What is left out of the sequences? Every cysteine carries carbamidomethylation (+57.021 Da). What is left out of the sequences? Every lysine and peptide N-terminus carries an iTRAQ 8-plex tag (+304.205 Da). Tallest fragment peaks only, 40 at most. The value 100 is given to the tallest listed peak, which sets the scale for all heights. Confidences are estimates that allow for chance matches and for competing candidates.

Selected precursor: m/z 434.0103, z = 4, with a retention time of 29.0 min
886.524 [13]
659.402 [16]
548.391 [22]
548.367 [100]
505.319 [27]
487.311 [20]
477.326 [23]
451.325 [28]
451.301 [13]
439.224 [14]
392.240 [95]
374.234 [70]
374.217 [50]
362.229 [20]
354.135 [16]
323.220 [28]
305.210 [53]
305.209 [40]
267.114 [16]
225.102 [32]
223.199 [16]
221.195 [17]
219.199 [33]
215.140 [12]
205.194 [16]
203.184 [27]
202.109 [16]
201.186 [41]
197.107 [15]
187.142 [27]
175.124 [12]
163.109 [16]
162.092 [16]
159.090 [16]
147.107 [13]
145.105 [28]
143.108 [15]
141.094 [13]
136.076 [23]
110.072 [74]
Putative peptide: SILTLSHEPK
P(correct): 90%
Close rivals: nothing close
Precursor mass error: -12.9 ppm
Share of listed intensity explained: 38%
Cleavages seen: 4 of 9
Source protein: HECT-type E3 ubiquitin transferase (HUWE1, A0ABI7WBH8)
Location: 875-884
Species: Felis catus
Precursor neutral mass: 1732.012 Da
Fragment assignments:
mz,ion
110.072,imm. H
305.210,tag ion
392.240,b1
451.325,y1
477.326,a2
487.311,b2-H2O
505.319,b2
548.367,y2
659.402,y3-H2O

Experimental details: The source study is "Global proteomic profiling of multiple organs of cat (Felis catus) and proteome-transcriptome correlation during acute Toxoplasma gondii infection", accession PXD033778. Sample: Felis catus. Conditions of this sample: time: 7 days post-infection. Proteolysis: trypsin. The experiment used TripleTOF 5600 as its mass spectrometer.